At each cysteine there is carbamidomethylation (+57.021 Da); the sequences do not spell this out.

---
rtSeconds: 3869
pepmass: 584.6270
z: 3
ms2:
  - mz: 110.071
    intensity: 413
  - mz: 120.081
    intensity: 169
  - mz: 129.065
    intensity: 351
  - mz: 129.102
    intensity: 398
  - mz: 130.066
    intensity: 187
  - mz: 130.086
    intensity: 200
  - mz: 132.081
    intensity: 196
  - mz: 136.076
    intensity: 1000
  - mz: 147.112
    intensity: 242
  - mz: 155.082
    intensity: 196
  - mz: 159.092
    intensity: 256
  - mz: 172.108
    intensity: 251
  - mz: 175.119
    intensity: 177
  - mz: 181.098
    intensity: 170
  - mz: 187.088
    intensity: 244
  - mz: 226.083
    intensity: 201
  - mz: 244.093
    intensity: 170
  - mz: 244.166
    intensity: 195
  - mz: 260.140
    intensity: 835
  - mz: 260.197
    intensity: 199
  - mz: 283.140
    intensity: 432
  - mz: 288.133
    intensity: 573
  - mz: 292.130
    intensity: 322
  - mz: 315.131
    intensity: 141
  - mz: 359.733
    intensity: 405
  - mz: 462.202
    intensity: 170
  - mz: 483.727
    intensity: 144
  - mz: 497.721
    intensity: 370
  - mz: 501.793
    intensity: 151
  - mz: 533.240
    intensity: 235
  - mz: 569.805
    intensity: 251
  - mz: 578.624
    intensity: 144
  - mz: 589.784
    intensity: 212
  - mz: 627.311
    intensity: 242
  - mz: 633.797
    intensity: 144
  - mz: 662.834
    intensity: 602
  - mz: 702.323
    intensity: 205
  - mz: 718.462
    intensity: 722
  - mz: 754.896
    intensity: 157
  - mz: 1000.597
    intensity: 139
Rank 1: QDAIADAEQRGEHALK (confidence 0.90)
Modified residues: none
Formula: C72H118N24O27
Calculated mass: 1750.8598 Da
Precursor mass error: -0.4 ppm
Intensity explained: 31%
Backbone bonds with an ion: 7 of 15
Organism: Homo sapiens
Precursor neutral mass: 1750.859 Da
Order taken from the database: Q1-D2, A7-A14
Labelled peaks:
110.071 immonium H
129.102 y1-18
130.086 y1-17
147.112 y1
226.083 b2-18
244.093 b2
260.197 y2
315.131 b3
569.805 y10^2+
578.624 precursor-18^3+
627.311 y11^2+
633.797 b12-18^2+
662.834 y12^2+
702.323 b13-18^2+
754.896 y14^2+

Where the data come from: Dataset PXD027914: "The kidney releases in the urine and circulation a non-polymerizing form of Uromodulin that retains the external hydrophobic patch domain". The biological source of the sample is Homo sapiens. Conditions of this sample: material: urine; method: Orbitrap Exploris 480, FAIMS 3 compensation voltages, 180 min gradient. Digestion enzyme: trypsin. Fragmented by HCD.